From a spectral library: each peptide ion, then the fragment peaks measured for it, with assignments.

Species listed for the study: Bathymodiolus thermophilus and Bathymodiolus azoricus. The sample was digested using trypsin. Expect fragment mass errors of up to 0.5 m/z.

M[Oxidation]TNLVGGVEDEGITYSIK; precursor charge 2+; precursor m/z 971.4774
```
1. 476.3	14 b4
2. 510.4	9 y4
3. 557.3	6 b5-H2O
4. 558.3	7 b5-NH3
5. 575.4	14 b5
6. 576.3	6 b5 iso1
7. 611.4	19 y5
8. 612.4	5 y5 iso1
9. 753.4	8
10. 771.5	9 b8-NH3
11. 781.5	11 y7
12. 788.5	10 b8
13. 847.6	6 y16^2
14. 922.4	5
15. 930.8	6
16. 939.8	16
17. 943.1	5
18. 953.8	12
19. 954.6	10
20. 962.6	8 parent-H2O^2
21. 1025.5	12 y9
22. 1136.6	5 y10-H2O
23. 1154.6	29 y10
24. 1155.6	31
25. 1156.7	8
26. 1253.8	7 y11
27. 1254.7	7 y11 iso1
28. 1310.7	24 y12
29. 1311.7	17 y12 iso1
30. 1312.7	6
31. 1314.7	6 b13-NH3
32. 1331.9	9
33. 1367.7	100 y13
34. 1368.7	86 y13 iso1
35. 1369.7	26
36. 1466.8	27 y14
37. 1467.8	22 y14 iso1
38. 1468.8	9
39. 1580.0	6 y15
40. 1581.0	6 y15 iso1
```
Est. probability: 0.99

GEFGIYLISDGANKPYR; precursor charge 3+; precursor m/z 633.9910
```
1. 334.3	4
2. 374.4	6
3. 459.5	6
4. 460.6	5
5. 473.3	11
6. 476.4	6
7. 486.4	4 b5-H2O
8. 487.4	11
9. 494.4	5
10. 504.3	15 b5 or y9^2
11. 505.1	5
12. 508.4	5
13. 524.3	7
14. 527.2	5
15. 528.2	7
16. 541.7	5
17. 547.6	5
18. 548.7	5
19. 560.9	15 y10^2
20. 572.2	55 y15^3
21. 589.6	4
22. 615.5	11
23. 616.4	10
24. 617.6	16 y11^2
25. 621.5	7
26. 622.5	5
27. 624.6	36
28. 625.3	15
29. 699.1	74 y12^2
30. 700.3	5
31. 744.5	7
32. 755.7	14 y13^2
33. 784.2	58 y14^2
34. 785.2	9
35. 793.5	5
36. 813.6	9
37. 838.5	6
38. 857.7	100 y15^2
39. 858.5	12
40. 1047.6	6
```
Est. probability: 0.99

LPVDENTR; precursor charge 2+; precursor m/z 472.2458
```
1. 169.2	1
2. 183.1	4 a2
3. 197.2	1
4. 211.2	5 b2
5. 244.3	1
6. 310.3	1 b3
7. 312.4	1
8. 329.4	1
9. 330.4	1
10. 367.5	3 y6^2
11. 390.3	2 y3
12. 415.9	100 y7^2
13. 422.6	1
14. 425.4	2 b4
15. 429.5	1
16. 450.6	2
17. 454.4	3
18. 455.4	2
19. 463.1	24 parent-H2O^2
20. 463.9	9
21. 519.3	4 y4
22. 520.3	1 y4 iso1
23. 560.5	2
24. 613.5	3
25. 614.4	5
26. 615.4	2
27. 634.3	18 y5
28. 635.4	4 y5 iso1
29. 727.6	3
30. 733.4	22 y6
31. 734.5	7 y6 iso1
32. 830.5	5 y7
33. 831.5	2 y7 iso1
```
Est. probability: 0.99

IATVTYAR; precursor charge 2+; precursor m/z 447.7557
```
1. 147.2	1
2. 157.2	2
3. 185.1	4 b2
4. 225.2	1
5. 246.4	1
6. 286.3	2
7. 343.3	1
8. 344.2	1
9. 346.9	6 y6-H2O^2
10. 355.9	2 y6^2
11. 357.5	1
12. 367.4	2 b4-H2O
13. 409.2	2 y3
14. 426.0	1
15. 429.1	2
16. 430.1	8
17. 431.2	14
18. 432.3	8
19. 436.0	2
20. 439.0	100 parent-H2O^2
21. 439.9	3
22. 441.3	2
23. 507.0	1
24. 510.3	6 y4
25. 545.3	2
26. 548.3	1
27. 553.4	2
28. 579.8	1
29. 588.4	1
30. 593.5	1
31. 594.6	1
32. 609.5	2 y5
33. 610.5	1
34. 710.5	13 y6
35. 711.6	4 y6 iso1
36. 722.5	2
37. 746.7	1
38. 747.6	1
39. 781.6	2
```
Est. probability: 0.99

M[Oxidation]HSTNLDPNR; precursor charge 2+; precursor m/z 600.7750
```
1. 221.3	18
2. 267.2	8 b2-H2O
3. 285.3	22 b2
4. 292.0	7
5. 386.3	100 y3
6. 387.4	31 y3 iso1
7. 455.4	10 b4-H2O
8. 501.3	11 y4
9. 518.5	8
10. 524.4	9
11. 537.8	7
12. 539.6	11
13. 546.1	10
14. 551.4	35
15. 556.0	10
16. 559.7	16
17. 560.4	13
18. 566.3	12
19. 568.7	30
20. 569.4	8 b5-H2O
21. 579.8	21
22. 582.3	11
23. 583.1	54
24. 592.0	77 parent-H2O^2
25. 614.4	10 y5
26. 638.9	9
27. 683.4	10 b6-NH3
28. 700.4	12 b6
29. 726.4	7
30. 729.5	12
31. 747.4	12
32. 751.9	10
33. 772.0	13
34. 779.7	14
35. 815.5	84 b7
36. 816.4	18 b7 iso1
37. 824.5	8
38. 880.5	9
39. 916.6	32 y8
40. 1053.5	9 y9
```
Est. probability: 0.99